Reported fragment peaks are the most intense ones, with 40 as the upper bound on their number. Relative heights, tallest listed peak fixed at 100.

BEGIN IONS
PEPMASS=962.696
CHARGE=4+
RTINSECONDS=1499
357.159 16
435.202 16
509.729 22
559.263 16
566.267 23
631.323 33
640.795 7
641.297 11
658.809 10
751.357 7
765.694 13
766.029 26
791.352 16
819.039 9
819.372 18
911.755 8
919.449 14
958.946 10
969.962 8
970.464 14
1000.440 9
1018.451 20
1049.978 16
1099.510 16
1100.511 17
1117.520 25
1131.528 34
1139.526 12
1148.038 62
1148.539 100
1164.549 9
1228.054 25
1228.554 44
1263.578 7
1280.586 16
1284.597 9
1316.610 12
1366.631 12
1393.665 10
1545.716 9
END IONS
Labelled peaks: 435.202 [y4] | 631.323 [y6] | 791.352 [y7] | 919.449 [y8] | 1131.528 [y10] | 566.267 [y10++] | 1316.610 [y12] | 658.809 [y12++] | 969.962 [y18++] | 1049.978 [y19++] | 1099.510 [y20++] | 1148.038 [y21++] | 765.694 [y21+++] | 1228.054 [y22++] | 819.039 [y22+++] | 1284.597 [y23++] | 1018.451 [b9] | 509.729 [b9++] | 1117.520 [b10] | 559.263 [b10++] | 1280.586 [b11] | 640.795 [b11++] | 1393.665 [b12] | 1139.526 [y21-NH3++] | 1000.440 [b9-H2O] | 357.159 [internal-C[Carbamidomethyl]PV] | 641.297 [b11++ iso1] | 766.029 [y21+++ iso1] | 819.372 [y22+++ iso1] | 970.464 [y18++ iso1] | 1148.539 [y21++ iso1] | 1228.554 [y22++ iso1]
Rank 1: EGKDM[Oxidation]QLEAVYIC[Carbamidomethyl]PVC[Carbamidomethyl]GHTVLDNAPDKC[Carbamidomethyl]PVC[Carbamidomethyl]GAK - 90%
Mods: oxidation on M5, carbamidomethylation on C13, carbamidomethylation on C16, carbamidomethylation on C28 and carbamidomethylation on C31
Elemental formula: C161H259N45O54S5
Bond coverage: 14 of 33
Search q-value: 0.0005
Protein match: Rubrerythrin (Cthe_1771, A3DGB3)
Position in protein: 144-177
Neutral mass: 3846.755 Da
Stretches of unproven order: E1-A9, G17-D22, N23-A24, P25-D26, P29-V30, C31-K34

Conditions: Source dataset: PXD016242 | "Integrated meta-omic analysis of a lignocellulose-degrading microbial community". The sample: organism: SEM1b microbial consortium (Ruminiclostridium thermocellum, Coprothermobacter proteolyticus, Methanothermobacter thermautotrophicus and others); material: cells from culture; medium: spruce cellulose medium; time: 13 h. Digestion enzyme: trypsin. Spectra were acquired by HCD fragmentation; the instrument was Q Exactive.